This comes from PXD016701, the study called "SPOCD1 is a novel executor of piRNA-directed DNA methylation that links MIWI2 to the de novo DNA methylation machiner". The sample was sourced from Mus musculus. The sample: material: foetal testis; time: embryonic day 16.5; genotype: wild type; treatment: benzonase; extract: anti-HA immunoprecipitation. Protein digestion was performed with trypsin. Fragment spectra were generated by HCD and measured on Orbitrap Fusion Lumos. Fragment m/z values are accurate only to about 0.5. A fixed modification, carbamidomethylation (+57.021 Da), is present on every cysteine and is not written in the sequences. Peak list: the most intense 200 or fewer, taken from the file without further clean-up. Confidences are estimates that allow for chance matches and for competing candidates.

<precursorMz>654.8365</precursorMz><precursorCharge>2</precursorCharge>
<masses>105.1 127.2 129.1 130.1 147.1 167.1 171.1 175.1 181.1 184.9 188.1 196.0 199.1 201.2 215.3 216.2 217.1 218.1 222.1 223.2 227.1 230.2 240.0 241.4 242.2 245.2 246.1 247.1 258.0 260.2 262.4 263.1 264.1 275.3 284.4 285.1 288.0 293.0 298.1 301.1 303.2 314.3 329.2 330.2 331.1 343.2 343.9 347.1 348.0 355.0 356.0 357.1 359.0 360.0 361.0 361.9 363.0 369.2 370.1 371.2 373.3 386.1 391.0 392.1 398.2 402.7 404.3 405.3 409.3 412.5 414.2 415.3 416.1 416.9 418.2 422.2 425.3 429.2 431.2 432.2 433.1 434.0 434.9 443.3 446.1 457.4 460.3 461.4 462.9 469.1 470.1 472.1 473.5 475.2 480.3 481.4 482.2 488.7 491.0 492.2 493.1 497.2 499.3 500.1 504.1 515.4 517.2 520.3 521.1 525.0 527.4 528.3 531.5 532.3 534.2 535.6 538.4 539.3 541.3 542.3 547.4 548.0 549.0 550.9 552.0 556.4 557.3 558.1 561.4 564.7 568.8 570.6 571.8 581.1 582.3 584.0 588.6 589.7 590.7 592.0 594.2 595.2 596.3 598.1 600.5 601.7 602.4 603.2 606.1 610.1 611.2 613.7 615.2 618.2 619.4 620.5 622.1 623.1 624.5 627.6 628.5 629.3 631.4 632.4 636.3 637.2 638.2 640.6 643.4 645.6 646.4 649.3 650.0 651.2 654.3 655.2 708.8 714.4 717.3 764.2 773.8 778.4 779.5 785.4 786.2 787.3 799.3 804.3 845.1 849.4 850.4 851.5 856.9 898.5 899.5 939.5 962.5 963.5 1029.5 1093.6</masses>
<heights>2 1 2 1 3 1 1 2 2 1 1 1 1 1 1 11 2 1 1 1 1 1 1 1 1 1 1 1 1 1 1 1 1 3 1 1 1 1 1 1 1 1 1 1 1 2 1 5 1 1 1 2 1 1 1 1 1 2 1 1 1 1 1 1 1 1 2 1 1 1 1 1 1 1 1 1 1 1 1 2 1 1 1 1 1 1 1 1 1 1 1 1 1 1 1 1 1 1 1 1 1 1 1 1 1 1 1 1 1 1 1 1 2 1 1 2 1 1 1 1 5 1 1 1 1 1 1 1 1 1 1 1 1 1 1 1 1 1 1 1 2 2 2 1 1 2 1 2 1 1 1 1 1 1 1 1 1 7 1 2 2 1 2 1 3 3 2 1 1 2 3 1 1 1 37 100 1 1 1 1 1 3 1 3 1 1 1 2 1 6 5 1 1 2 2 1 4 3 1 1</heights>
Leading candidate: SQMLAM(ox)NIEKK
Match confidence: 0.99
PTMs: oxidation on M6 | Molecular formula: C54H97N15O18S2 | Precursor mass error: +0.5 ppm | Explained intensity: 15% | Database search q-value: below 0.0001 | From protein: Eukaryotic translation initiation factor 3 subunit E (Eif3e, P60229) | Residues: 415-425 | Residues whose order the peaks leave open: S1-Q2, N7-I8
Fragment assignments:
  147.1 y1
  188.1 a2
  199.1 b2-NH3
  216.2 b2
  275.3 y2
  329.2 b3-H2O
  347.1 b3
  404.3 y3
  405.3 y3 M+1
  432.2 a4
  460.3 b4
  499.3 y4-H2O
  547.4 y9++
  631.4 y5
  632.4 y5 M+1
  778.4 y6
  779.5 y6 M+1
  849.4 y7
  962.5 y8
  963.5 y8 M+1
  1093.6 y9